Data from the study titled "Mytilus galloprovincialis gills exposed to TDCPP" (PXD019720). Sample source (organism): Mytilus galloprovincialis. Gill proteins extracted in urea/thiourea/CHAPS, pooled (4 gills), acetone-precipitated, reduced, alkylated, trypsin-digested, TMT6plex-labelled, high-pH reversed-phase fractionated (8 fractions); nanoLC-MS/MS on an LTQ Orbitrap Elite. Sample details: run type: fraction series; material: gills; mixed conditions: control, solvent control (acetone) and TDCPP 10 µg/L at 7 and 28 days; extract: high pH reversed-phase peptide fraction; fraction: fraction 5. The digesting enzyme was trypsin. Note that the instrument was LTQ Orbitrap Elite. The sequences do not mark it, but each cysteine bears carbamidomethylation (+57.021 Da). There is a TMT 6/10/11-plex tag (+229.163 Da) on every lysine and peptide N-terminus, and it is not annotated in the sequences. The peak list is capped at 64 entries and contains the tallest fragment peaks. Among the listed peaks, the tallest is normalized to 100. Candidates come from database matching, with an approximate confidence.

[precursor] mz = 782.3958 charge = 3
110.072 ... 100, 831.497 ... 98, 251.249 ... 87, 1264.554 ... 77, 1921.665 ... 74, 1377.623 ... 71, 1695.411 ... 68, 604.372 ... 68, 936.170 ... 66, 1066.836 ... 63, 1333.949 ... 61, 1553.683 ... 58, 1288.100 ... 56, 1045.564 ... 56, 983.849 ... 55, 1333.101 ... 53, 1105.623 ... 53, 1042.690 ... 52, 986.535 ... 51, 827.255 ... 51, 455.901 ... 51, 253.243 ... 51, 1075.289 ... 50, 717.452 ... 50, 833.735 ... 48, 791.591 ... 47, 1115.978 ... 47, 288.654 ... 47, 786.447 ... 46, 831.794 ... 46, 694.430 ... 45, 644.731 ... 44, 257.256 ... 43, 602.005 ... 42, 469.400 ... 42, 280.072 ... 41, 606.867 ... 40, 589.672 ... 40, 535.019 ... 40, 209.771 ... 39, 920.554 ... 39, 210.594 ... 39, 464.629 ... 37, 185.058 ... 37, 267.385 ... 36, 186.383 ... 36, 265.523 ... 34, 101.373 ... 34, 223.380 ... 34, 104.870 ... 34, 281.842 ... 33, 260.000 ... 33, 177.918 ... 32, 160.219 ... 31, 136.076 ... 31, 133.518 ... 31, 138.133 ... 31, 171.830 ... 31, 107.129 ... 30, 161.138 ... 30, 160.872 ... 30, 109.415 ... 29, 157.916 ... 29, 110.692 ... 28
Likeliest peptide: LNFLNHLEEWTEQASER (90%)
Theoretical neutral mass: 2344.1651 Da | Intensity explained: 15% | Backbone bonds with an ion: 5 of 16 | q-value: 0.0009 | Organism: Mytilus galloprovincialis
Ion assignments: Imm-H (110.072); b5 (831.497); y10 (1264.554); y11 (1377.623); b3 (604.372); b4 (717.452)